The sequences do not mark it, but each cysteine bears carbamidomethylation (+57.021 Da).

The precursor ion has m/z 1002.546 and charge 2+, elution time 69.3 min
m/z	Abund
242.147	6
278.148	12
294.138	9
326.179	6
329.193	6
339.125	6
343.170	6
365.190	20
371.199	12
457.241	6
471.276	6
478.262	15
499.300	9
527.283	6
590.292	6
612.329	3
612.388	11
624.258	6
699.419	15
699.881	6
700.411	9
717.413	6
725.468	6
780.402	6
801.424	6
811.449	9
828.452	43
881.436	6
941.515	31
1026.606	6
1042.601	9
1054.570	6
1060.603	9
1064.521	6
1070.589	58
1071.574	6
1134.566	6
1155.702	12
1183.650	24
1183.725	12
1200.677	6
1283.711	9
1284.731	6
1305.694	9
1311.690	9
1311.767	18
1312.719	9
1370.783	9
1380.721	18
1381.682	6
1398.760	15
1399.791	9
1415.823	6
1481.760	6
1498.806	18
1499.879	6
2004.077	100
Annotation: parent = 2004.077, b9 = 1070.589, b7 = 828.452, b10 = 1183.650, y3 = 365.190, b12-18 = 1380.721, b6 = 699.419, y4 = 478.262, b12 = 1398.760, y2 = 278.148, b4 = 499.300, b14-18(2+) = 811.449, y11 = 1305.694, internal LQSQ = 457.241, b8(2+) = 471.276, b9-17(2+) = 527.283, b12(2+) = 699.881
Best candidate: RTLQSLEIELQSQISMK (prob. 60%) / RTLQSLEIELQSQLSMK (prob. 35%)
These differ only by I and L, which have the same mass.
Measured neutral mass: 2003.077 Da

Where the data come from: Organism of origin: Oncorhynchus mykiss. Experimental condition: material: posterior intestinal mucosa; treatment: Yersinia ruckeri biotype 1 (CSF007-82) bath exposure; time: 3 days post exposure; extract: FASP tryptic digest. The protease used was trypsin. Acquired on TripleTOF 5600.